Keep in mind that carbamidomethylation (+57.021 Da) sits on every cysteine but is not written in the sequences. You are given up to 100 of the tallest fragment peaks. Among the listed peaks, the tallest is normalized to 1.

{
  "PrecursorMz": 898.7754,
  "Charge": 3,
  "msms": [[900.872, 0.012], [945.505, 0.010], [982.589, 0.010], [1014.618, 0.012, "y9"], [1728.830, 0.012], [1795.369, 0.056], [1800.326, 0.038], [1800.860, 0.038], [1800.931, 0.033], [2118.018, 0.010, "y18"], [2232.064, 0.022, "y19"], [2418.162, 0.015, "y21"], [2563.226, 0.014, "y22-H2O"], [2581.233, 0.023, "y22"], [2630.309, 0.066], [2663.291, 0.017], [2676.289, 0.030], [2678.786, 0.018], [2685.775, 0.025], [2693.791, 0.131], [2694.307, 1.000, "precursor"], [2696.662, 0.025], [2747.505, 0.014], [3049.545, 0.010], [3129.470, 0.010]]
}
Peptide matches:
- LYSVNCHLNM[Oxidation]ETSDFLGGLRPVR: 60%
- anything else: 40%
Measured neutral mass: 2693.304 Da

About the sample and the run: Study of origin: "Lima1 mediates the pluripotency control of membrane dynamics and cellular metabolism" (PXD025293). The origin of the sample is Mus musculus. Sample details: treatment: proximity-dependent biotinylation of Lima1 interactors; extract: anti-biotin antibody enrichment of biotinylated peptides. Protease for the digest: trypsin. Instrument for these spectra: timsTOF Pro. Peaks come from MaxQuant's processed lists, in which most multiply charged fragments are given as 1+.